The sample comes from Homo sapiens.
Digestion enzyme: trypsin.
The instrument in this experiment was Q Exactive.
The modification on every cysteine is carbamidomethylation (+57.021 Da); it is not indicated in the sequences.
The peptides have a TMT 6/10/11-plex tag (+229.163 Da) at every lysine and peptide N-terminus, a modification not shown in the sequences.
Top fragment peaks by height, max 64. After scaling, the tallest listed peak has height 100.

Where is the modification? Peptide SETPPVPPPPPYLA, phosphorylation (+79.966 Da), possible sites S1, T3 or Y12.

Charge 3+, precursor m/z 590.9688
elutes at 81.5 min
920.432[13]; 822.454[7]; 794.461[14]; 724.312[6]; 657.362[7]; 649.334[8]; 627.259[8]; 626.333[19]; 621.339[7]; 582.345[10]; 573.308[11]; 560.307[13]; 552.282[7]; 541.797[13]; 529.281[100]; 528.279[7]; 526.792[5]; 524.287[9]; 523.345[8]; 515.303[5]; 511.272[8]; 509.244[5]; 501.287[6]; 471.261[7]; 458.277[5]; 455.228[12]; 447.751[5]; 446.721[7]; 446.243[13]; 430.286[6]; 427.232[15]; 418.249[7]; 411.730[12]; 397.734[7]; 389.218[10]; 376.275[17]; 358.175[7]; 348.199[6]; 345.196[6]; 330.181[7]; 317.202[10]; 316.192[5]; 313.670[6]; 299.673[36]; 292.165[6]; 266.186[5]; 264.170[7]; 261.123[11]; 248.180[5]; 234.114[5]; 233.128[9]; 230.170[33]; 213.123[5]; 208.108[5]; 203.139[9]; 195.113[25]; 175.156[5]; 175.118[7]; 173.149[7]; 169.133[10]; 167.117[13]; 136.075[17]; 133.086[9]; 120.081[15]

The modified site is T3, giving SET(ph)PPVPPPPPYLA. Judged by b1 at 317.202 and b2 at 446.243, the fit is to T3 and not to S1. Take y5 at 560.307, b3 at 627.259 and b6 at 920.432: this evidence fits T3 and not Y12.

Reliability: very strong, 99%
Interpreted peaks:
136.075 → imm(Y)
203.139 → y2
230.170 → intact tag
292.165 → int. PPP
317.202 → b1
358.175 → int. PPY
389.218 → int. PPPP
418.249 → a2
446.243 → b2
455.228 → int. PPPY
471.261 → int. PPYL
529.281 → b3-98
552.282 → int. PPPPY
560.307 → y5
626.333 → b4-98
627.259 → b3
649.334 → int. PPPPPY
657.362 → y6
724.312 → b4
822.454 → b6-98
920.432 → b6